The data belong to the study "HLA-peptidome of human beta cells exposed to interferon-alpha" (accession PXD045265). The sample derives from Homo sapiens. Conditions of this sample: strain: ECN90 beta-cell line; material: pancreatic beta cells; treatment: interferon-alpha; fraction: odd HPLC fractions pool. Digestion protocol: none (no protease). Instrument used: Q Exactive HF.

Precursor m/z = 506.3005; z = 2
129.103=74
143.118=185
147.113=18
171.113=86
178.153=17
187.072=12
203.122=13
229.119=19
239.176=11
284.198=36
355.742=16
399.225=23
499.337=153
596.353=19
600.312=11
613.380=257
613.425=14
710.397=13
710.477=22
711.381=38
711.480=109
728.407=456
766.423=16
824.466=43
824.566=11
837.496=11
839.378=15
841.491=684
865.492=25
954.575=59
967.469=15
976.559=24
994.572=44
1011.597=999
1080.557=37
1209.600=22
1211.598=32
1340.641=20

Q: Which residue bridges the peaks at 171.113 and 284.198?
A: The peaks are 113.085 apart, matching leucine or isoleucine (L/I) with residue mass 113.084.

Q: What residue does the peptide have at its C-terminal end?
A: K, that is, lysine.

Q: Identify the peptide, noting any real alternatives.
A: GLLDNPRVK
Chance of being right: 0.99

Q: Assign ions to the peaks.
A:
129.103,y1-H2O
143.118,a2
147.113,y1
171.113,b2
229.119,internal-LD
284.198,b3
399.225,b4
499.337,y4
596.353,y5-NH3
613.380,y5
710.397,y6-H2O
711.381,y6-NH3
728.407,y6
766.423,b7
824.466,y7-NH3
837.496,a8
841.491,y7
865.492,b8
954.575,y8
1011.597,prec

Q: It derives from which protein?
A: Serine palmitoyltransferase 1 (SPTLC1, O15269), residues 110 to 118.

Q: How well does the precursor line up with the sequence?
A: Theoretical m/z = 506.3009, thus error = -0.8 ppm.